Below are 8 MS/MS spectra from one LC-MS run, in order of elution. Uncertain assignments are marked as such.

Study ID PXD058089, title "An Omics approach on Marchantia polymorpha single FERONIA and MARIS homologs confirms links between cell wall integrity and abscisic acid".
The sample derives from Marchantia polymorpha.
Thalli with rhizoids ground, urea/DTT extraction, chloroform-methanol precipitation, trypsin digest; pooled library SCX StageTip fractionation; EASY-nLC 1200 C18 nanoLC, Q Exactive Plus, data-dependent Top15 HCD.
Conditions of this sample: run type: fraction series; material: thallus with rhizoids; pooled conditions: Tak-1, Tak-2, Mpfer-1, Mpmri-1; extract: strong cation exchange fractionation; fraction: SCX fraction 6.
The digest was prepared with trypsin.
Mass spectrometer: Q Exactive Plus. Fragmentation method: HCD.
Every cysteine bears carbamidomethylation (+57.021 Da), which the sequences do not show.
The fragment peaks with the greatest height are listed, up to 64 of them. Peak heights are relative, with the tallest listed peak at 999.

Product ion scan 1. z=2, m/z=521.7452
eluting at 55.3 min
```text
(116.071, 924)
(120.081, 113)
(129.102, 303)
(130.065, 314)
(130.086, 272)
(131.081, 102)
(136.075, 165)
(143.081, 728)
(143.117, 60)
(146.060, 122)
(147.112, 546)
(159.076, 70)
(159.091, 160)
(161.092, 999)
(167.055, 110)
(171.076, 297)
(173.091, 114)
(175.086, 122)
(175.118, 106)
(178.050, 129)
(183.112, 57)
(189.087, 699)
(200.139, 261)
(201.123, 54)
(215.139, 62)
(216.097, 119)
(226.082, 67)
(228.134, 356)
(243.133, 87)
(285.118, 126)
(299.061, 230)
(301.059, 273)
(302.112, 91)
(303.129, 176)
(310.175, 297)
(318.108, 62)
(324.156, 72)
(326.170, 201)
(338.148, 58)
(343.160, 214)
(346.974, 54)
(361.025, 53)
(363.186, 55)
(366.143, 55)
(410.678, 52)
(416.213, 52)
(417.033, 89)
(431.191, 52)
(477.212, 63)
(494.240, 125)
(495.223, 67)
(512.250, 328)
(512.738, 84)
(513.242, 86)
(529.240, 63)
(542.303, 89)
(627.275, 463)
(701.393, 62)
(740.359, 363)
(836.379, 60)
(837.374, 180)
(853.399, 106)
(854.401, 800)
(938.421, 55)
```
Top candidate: STNLDW[+15.9949]YK (medium)
Peak annotations: y1-H2O = 129.102, y1-NH3 = 130.086, Imm-Y = 136.075, y1 = 147.112, Imm-W = 159.091, a2 = 161.092, b2-H2O = 171.076, b2 = 189.087, NL-CO internal = 200.139, TN internal = 216.097, NL internal = 228.134, b3-H2O = 285.118, b3 = 303.129, y2 = 310.175, DW[+15.9949] internal = 318.108, W[+15.9949]Y-CO internal = 338.148, NLD internal = 343.160, W[+15.9949]Y internal = 366.143, b4 = 416.213, LDW[+15.9949] internal = 431.191, y3-H2O = 494.240, y3-NH3 = 495.223, y3 = 512.250, parent-H2O²⁺ = 512.738, parent-H2O²⁺+i = 513.242, y4 = 627.275, y5 = 740.359, y6-NH3 = 837.374, y6 = 854.401, y7-NH3 = 938.421

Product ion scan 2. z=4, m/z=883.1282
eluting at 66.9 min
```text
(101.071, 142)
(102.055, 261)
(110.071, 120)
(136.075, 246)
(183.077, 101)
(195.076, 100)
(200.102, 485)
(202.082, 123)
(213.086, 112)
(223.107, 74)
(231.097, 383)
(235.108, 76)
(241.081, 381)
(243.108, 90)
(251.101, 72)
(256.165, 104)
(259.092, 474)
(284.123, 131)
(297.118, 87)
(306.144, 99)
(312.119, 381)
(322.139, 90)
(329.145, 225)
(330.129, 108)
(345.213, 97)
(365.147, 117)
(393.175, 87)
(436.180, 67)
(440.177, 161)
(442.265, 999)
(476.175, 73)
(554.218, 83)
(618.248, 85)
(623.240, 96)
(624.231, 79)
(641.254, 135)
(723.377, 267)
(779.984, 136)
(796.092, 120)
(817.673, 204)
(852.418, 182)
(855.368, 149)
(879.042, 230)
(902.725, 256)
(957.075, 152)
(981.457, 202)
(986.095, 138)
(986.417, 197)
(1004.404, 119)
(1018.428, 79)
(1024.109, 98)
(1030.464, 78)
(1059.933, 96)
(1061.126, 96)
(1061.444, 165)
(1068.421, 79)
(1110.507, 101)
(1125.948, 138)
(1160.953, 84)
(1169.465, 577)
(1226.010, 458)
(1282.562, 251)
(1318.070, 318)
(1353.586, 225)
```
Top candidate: EEAQNSYAALLSDQHEEEDEEEEEGSHPPTK with an M+2 precursor (high)
Peak annotations: Imm-Q = 101.071, a1 = 102.055, Imm-H = 110.071, Imm-Y = 136.075, AQ internal = 200.102, NS internal = 202.082, SY-CO internal = 223.107, a2 = 231.097, YA internal = 235.108, b2-H2O = 241.081, QN internal = 243.108, SY internal = 251.101, AAL internal = 256.165, b2 = 259.092, YAA internal = 306.144, b3-H2O = 312.119, SYA internal = 322.139, EAQ internal = 329.145, b3 = 330.129, y3 = 345.213, NSY internal = 365.147, SYAA internal = 393.175, NSYA internal = 436.180, b4-H2O = 440.177, y4 = 442.265, b5-H2O = 554.218, b6-H2O = 641.254, y7 = 723.377, y20³⁺ = 779.984, y21³⁺ = 817.673, y8 = 852.418, y22³⁺ = 855.368, y23³⁺ = 879.042, y24³⁺ = 902.725, y25³⁺ = 957.075, y9 = 981.457, y26³⁺ = 986.095, y17²⁺ = 1004.404, y27³⁺ = 1024.109, y10 = 1110.507, y19²⁺ = 1125.948, y20-NH3²⁺ = 1160.953, y20²⁺ = 1169.465, y21²⁺ = 1226.010, y23²⁺ = 1318.070, y24²⁺ = 1353.586

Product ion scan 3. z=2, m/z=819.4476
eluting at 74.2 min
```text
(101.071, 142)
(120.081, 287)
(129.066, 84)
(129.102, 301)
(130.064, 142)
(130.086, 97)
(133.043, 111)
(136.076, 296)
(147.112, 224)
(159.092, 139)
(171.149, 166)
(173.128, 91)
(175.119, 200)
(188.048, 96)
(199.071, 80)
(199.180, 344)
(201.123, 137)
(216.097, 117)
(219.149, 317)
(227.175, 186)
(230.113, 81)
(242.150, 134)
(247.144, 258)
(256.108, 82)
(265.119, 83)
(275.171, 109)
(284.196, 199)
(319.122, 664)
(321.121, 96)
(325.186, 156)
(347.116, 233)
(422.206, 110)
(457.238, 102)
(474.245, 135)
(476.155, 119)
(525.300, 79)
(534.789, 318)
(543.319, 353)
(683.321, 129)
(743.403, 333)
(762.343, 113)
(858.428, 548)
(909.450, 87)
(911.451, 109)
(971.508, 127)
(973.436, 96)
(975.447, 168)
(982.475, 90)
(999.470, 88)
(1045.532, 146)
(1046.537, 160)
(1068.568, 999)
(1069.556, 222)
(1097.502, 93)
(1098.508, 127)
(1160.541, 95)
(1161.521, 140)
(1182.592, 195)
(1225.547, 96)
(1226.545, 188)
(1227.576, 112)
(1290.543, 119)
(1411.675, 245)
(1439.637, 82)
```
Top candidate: LIGATNPLN[+0.9840]AEPGTIR (high)
Peak annotations: y1 = 175.119, a2 = 199.180, b2 = 227.175, GAT internal = 230.113, IGA internal = 242.150, b3 = 284.196, NPL internal = 325.186, y10²⁺ = 534.789, y5 = 543.319, y7 = 743.403, y8 = 858.428, y9 = 971.508, y10 = 1068.568

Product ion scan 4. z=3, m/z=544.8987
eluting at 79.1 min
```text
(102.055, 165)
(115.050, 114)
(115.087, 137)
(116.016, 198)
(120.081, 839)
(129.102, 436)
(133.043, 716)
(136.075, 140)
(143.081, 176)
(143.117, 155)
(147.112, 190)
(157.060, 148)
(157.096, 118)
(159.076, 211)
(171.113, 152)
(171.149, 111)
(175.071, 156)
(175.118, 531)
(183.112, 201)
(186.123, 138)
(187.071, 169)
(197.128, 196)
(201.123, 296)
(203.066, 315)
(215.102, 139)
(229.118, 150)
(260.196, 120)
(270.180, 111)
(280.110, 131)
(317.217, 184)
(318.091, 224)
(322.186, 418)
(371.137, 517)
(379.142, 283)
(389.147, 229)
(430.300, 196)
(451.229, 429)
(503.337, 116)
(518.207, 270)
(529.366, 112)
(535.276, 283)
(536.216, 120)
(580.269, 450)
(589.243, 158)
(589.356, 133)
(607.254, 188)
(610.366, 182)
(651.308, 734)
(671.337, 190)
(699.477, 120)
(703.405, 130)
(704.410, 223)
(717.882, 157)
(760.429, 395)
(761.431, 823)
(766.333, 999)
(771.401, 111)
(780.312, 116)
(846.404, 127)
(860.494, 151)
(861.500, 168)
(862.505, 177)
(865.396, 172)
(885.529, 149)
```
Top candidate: EVCFACVDAEEFR with an M+1 precursor (high)
Peak annotations: a1 = 102.055, Imm-F = 120.081, Imm-C(cam) = 133.043, DA-CO internal = 159.076, y1 = 175.118, DA internal = 187.071, a2 = 201.123, VD internal = 215.102, b2 = 229.118, y2 = 322.186, b3-H2O = 371.137, CFA internal = 379.142, b3 = 389.147, y3 = 451.229, b4-H2O = 518.207, b4 = 536.216, y4 = 580.269, b5-H2O = 589.243, b5 = 607.254, y5 = 651.308, y6 = 766.333, y7 = 865.396

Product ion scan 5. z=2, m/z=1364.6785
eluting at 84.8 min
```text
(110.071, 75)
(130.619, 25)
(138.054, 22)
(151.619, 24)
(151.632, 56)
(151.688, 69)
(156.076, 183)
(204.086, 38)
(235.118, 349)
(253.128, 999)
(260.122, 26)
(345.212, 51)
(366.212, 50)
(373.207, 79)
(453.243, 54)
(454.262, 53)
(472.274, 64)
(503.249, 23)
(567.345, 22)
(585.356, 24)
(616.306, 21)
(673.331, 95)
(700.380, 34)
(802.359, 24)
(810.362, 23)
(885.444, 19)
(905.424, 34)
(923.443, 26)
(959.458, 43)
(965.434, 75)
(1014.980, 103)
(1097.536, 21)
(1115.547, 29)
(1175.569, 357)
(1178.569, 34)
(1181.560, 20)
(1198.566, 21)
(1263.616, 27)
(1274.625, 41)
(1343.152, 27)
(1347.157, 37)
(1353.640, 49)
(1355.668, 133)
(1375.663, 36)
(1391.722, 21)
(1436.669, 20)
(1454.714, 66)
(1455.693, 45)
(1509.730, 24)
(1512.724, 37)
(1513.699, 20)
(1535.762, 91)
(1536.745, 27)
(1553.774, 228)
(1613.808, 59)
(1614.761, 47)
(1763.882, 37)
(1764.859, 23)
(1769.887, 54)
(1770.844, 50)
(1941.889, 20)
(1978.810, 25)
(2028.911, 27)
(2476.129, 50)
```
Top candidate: TTGIVLDSGDGVTHTVPIYEGYSLPH (high)
Peak annotations: Imm-H = 110.071, y1 = 156.076, y2-H2O = 235.118, y2 = 253.128, b3 = 260.122, a4 = 345.212, y3 = 366.212, b4 = 373.207, y4 = 453.243, b5-H2O = 454.262, b5 = 472.274, PIYE internal = 503.249, b6-H2O = 567.345, b6 = 585.356, y5 = 616.306, y6 = 673.331, b7 = 700.380, y7 = 802.359, y16²⁺ = 885.444, b10 = 959.458, y8 = 965.434, y19²⁺ = 1014.980, b12-H2O = 1097.536, b12 = 1115.547, y10 = 1175.569, y22²⁺ = 1178.569, b13-H2O = 1198.566, y24²⁺ = 1263.616, y11 = 1274.625, b14 = 1353.640, parent-H2O²⁺ = 1355.668, y12 = 1375.663, b15-H2O = 1436.669, b15 = 1454.714, y13 = 1512.724, b16-H2O = 1535.762, b16 = 1553.774, y14 = 1613.808, b18 = 1763.882, y16 = 1769.887, y18 = 1941.889

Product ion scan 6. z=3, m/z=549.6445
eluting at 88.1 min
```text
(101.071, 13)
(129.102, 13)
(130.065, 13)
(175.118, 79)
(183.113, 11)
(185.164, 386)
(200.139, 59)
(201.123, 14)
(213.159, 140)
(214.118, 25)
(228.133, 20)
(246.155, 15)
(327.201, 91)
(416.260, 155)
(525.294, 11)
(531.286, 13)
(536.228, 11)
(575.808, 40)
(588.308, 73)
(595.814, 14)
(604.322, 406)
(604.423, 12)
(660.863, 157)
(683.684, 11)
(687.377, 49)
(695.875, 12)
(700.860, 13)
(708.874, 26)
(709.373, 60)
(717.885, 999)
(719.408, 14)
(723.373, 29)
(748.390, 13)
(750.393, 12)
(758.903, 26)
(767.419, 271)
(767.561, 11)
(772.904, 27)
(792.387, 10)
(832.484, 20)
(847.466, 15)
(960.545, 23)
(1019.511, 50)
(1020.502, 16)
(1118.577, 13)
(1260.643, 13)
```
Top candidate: none found

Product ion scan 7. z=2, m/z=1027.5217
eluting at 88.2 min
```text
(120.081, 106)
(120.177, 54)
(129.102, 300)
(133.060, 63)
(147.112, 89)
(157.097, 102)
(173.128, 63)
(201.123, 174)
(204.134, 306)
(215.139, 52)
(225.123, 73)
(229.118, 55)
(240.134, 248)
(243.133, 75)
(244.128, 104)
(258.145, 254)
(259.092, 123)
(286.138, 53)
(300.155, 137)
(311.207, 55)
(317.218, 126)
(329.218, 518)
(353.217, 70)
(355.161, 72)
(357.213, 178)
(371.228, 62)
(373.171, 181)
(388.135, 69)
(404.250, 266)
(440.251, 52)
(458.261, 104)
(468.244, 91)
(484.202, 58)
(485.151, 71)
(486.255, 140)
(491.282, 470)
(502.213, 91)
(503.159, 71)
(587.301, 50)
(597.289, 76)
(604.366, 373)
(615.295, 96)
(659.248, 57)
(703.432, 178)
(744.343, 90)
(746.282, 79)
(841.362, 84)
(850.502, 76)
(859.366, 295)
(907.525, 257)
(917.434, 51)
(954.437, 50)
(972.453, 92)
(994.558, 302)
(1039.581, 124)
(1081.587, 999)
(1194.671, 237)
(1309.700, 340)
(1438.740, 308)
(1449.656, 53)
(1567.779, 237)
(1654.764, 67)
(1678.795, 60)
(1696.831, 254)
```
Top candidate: LSGVEEEDISSGFVLSSLGK with an M+1 precursor (high)
Peak annotations: Imm-F = 120.081, y1-H2O = 129.102, y1 = 147.112, GV internal = 157.097, a2 = 173.128, b2 = 201.123, y2 = 204.134, VE internal = 229.118, b3-H2O = 240.134, SGV internal = 244.128, b3 = 258.145, EE internal = 259.092, GVE internal = 286.138, y3 = 317.218, a4 = 329.218, b4 = 357.213, SGVE internal = 373.171, EEE internal = 388.135, y4 = 404.250, a5 = 458.261, b5-H2O = 468.244, b5 = 486.255, y5 = 491.282, EEED internal = 503.159, a6 = 587.301, b6-H2O = 597.289, y6 = 604.366, b6 = 615.295, y7 = 703.432, b7 = 744.343, b8-H2O = 841.362, y8 = 850.502, b8 = 859.366, y9 = 907.525, b9-H2O = 954.437, b9 = 972.453, y10 = 994.558, y11 = 1081.587, y12 = 1194.671, y13 = 1309.700, y14 = 1438.740, y15 = 1567.779, y16 = 1696.831

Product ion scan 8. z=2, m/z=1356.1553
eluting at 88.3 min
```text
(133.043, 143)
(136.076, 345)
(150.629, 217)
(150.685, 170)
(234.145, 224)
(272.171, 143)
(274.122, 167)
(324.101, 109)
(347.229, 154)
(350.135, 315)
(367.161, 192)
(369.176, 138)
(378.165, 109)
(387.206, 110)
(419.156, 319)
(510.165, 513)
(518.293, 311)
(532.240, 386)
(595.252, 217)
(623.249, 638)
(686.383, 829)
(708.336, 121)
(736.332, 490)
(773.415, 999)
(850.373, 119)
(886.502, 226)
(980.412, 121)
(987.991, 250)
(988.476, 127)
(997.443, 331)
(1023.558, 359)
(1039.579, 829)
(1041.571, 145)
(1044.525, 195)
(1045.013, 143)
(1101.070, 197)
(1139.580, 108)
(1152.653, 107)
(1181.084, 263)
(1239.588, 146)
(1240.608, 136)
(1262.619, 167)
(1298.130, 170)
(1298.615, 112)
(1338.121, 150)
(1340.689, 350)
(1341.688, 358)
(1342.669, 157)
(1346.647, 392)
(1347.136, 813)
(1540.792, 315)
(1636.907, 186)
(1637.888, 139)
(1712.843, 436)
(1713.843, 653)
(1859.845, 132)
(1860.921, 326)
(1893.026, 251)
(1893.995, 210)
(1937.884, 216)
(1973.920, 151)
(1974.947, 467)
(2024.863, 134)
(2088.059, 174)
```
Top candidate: DAYCLLNFGDSITTDHISPAGNISK with an M+2 precursor (fairly high); DAYCLLN[+0.9840]FGDSITTDHISPAGNISK with an M+1 precursor (very low)
Either deamidation, or the instrument picked a heavier isotope.
Peak annotations for the leading candidate: Imm-C(cam) = 133.043, Imm-Y = 136.076, y2 = 234.145, CL internal = 274.122, YC internal = 324.101, y3 = 347.229, b3 = 350.135, CLL internal = 387.206, b4 = 510.165, y5 = 518.293, a5 = 595.252, b5 = 623.249, y7 = 686.383, a6 = 708.336, b6 = 736.332, y8 = 773.415, b7 = 850.373, y9 = 886.502, b8-NH3 = 980.412, b8 = 997.443, y10 = 1023.558, y13 = 1340.689, y13+i = 1341.688, y15 = 1540.792, y17 = 1712.843, y17+i = 1713.843